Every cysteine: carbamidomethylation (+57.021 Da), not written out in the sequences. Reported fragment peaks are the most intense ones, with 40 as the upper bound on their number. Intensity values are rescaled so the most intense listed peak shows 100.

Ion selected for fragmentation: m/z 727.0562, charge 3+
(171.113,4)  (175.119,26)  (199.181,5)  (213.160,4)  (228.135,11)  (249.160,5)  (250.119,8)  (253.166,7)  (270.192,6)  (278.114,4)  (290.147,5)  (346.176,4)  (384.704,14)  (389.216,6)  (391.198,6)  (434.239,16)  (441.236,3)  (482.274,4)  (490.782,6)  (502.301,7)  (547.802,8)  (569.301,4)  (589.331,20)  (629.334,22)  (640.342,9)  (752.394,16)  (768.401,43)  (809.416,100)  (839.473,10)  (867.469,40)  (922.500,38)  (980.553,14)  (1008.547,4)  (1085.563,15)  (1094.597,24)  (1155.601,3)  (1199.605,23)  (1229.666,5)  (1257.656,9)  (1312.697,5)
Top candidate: IRPDSAQVLNYLGYSLVDR [99%]
Modified residues: none
Chemical formula: C97H155N27O30
Precursor error: +1.6 ppm
Explained intensity: 96%
Backbone bonds with an ion: 16 of 18
Taxon: Paracoccus denitrificans
Observed mass: 2178.147 Da
Residues the ladder does not order: I1-R2, P3-D4
Peak annotations:
(171.113,4)(internal-LG)  (175.119,26)(y1)  (199.181,5)(unassigned)  (213.160,4)(internal-VL)  (228.135,11)(internal-QV)  (249.160,5)(unassigned)  (250.119,8)(internal-NY-CO)  (253.166,7)(b2-NH3)  (270.192,6)(b2)  (278.114,4)(internal-NY)  (290.147,5)(y2)  (346.176,4)(unassigned)  (384.704,14)(b7^2+)  (389.216,6)(y3)  (391.198,6)(internal-LNY)  (434.239,16)(b8^2+)  (441.236,3)(unassigned)  (482.274,4)(b4)  (490.782,6)(b9^2+)  (502.301,7)(y4)  (547.802,8)(b10^2+)  (569.301,4)(b5)  (589.331,20)(y5)  (629.334,22)(b11^2+)  (640.342,9)(b6)  (752.394,16)(y6)  (768.401,43)(b7)  (809.416,100)(y7)  (839.473,10)(a8)  (867.469,40)(b8)  (922.500,38)(y8)  (980.553,14)(b9)  (1008.547,4)(unassigned)  (1085.563,15)(y9)  (1094.597,24)(b10)  (1155.601,3)(unassigned)  (1199.605,23)(y10)  (1229.666,5)(a11)  (1257.656,9)(b11)  (1312.697,5)(y11)

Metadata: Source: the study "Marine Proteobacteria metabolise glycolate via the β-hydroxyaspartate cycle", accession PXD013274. The sample originates from Paracoccus denitrificans PD1222. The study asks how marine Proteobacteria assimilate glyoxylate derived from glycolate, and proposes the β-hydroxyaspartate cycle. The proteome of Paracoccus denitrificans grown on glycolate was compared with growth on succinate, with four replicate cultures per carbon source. Sample details: strain: PD1222; material: cells; time: mid-exponential phase; extract: SDS lysate, tryptic peptides (SP3). Digested with trypsin. Acquisition instrument: Q Exactive.